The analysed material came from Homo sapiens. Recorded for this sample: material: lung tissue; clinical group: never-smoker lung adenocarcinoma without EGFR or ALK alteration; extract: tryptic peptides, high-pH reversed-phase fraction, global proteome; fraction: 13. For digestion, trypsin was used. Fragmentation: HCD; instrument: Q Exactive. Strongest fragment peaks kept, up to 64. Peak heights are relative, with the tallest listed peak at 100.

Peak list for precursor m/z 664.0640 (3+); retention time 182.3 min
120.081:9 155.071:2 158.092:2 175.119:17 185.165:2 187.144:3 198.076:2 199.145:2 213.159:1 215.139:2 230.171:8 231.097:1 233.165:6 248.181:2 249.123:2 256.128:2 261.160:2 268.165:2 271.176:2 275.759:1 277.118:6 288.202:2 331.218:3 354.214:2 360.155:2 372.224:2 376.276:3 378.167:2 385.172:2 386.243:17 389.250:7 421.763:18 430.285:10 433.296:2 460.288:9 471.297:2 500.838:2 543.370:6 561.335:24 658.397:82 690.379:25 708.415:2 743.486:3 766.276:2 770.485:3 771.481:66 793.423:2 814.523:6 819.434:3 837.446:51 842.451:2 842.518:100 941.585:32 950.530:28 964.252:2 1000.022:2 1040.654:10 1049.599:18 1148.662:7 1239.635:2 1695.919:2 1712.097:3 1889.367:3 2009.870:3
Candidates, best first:
1) [TMT6plex]-TVLDLAVVLFETATLR: 0.99
Modified residues: a TMT 6/10/11-plex tag on the N-terminus
Elemental formula: C89[13C]4H157N20[15N]O26
Monoisotopic mass: 1989.1713 Da
Share of listed intensity explained: 87%
Bond coverage: 15 of 15
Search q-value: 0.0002
Protein match: Endoplasmin (HSP90B1, P14625)
Location: 709-724
Species: Homo sapiens
Marked peaks: 175.12: y1, 288.20: y2, 389.25: y3, 460.29: y4, 561.34: y5, 690.38: y6, 837.45: y7, 950.53: y8, 1049.60: y9, 1148.66: y10, 331.22: b1, 430.29: b2, 543.37: b3, 658.40: b4, 771.48: b5, 842.52: b6, 941.59: b7, 1040.65: b8, 158.09: y1-NH3, 271.18: y2-NH3, 372.22: y3-NH3, 819.43: y7-H2O, 743.49: a5, 814.52: a6, 185.17: int(VL-CO), 187.14: int(TL-CO), 199.15: int(VV), 213.16: int(VL), 215.14: int(TL), 231.10: int(ET), 233.17: int(LF-CO), 249.12: int(FE-CO), 261.16: int(LF), 277.12: int(FE), 360.16: int(FET-H2O), 378.17: int(FET), 120.08: Imm-F, 230.17: cleaved tag